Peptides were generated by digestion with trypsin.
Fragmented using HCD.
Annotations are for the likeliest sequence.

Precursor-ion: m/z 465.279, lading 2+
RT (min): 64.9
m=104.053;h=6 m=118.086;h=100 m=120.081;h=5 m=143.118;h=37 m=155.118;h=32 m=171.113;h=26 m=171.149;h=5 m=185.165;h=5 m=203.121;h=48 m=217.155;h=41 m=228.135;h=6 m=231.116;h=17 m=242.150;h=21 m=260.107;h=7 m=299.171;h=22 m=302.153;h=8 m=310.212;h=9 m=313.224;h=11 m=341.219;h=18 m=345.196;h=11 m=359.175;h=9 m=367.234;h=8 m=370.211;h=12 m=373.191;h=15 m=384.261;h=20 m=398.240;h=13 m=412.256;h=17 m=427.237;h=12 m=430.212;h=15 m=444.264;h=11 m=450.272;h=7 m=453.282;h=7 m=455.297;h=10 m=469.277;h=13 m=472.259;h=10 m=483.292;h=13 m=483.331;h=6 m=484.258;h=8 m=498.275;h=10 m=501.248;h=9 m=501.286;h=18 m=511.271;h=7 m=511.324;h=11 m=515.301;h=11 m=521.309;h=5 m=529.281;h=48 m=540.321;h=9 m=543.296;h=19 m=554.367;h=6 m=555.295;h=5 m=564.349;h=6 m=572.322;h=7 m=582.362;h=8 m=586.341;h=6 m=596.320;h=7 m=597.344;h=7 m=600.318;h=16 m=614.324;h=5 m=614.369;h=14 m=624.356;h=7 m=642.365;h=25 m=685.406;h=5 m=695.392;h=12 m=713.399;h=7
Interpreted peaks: imm(M) (104.05), y1 (118.09), a2 (203.12), y2 (217.16), int. GLG (228.14), b2 (231.12), int. AGL (242.15), int. MAG (260.11), int. AGLG (299.17), b3 (302.15), int. GLGI (341.22), b4 (359.18), int. MAGL (373.19), a5 (444.26), b5 (472.26), a6 (501.29), b6-H2O (511.27), b6 (529.28), a7 (614.37), b7-H2O (624.36), b7 (642.37), a8 (685.41), b8-H2O (695.39), b8 (713.40)
Top hit: VMAGLGIAVV 99%
Modified residues: none
Chemical formula: C42H76N10O11S
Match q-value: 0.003